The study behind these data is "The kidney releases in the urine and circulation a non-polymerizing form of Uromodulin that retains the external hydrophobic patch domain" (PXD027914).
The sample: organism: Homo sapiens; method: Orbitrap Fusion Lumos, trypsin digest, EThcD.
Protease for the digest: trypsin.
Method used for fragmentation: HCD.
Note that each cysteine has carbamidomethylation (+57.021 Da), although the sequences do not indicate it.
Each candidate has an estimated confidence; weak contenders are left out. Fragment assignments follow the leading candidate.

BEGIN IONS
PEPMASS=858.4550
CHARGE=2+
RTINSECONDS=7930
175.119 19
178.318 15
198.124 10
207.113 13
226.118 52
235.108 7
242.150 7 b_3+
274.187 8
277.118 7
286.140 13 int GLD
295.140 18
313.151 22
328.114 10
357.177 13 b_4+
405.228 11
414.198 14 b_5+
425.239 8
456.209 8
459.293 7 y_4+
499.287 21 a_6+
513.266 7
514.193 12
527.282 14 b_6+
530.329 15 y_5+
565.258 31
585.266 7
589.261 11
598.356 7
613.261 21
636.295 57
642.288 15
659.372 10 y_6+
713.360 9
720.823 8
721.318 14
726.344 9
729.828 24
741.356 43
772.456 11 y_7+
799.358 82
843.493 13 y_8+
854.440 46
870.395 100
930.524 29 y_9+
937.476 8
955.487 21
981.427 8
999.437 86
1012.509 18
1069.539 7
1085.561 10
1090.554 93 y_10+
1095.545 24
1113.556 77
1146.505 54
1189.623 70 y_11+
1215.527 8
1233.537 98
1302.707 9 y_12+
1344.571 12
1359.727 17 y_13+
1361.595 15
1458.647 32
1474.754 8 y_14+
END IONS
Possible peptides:
#1 AGLDGLVCSALEAQALK (high)
PTMs: only the fixed ones
Backbone bonds with an ion: 11 of 16
Precursor neutral mass: 1714.895 Da